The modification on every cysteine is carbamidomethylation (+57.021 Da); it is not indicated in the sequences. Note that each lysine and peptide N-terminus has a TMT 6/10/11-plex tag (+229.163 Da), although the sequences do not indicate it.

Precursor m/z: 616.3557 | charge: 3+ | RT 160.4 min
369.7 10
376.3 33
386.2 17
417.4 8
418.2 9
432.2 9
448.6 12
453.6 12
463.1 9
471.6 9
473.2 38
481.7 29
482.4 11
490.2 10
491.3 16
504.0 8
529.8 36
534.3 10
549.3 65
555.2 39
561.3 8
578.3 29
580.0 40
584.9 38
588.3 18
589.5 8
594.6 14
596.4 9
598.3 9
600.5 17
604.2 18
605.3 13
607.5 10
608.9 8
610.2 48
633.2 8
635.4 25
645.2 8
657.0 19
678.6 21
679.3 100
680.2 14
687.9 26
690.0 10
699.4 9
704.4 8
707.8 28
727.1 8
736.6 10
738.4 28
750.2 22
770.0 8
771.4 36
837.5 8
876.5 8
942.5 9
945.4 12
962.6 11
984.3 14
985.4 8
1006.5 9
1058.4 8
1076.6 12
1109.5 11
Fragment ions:
ion	m/z
y1	376.3
b7 2+	453.6
b8 2+	481.7
y2	491.3
b9 2+	555.2
y3-NH3	561.3
y3	578.3
b10 2+	635.4
b11 2+	679.3
y11 2+	704.4
b12 2+	736.6
y4	738.4
y6	942.5
b8	962.6
Best hit: PIPILAAGFCSDK, confident
Modifications: only the fixed ones | Mass error: +1.3 ppm | Share of listed intensity explained: 30% | Bonds covered: 7 of 12 | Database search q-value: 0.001 | Protein match: WD repeat-containing protein 43 (WDR43, Q15061) | Position in protein: 332-344 | Residues the ladder does not order: P1-I2, P3-A7

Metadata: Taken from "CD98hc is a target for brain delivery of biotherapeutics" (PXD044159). The sample was obtained from Homo sapiens. Digestion protease: trypsin. Instrument = Orbitrap Fusion; fragmentation = CID. Fragment masses are of low resolution, good to about 0.5 m/z.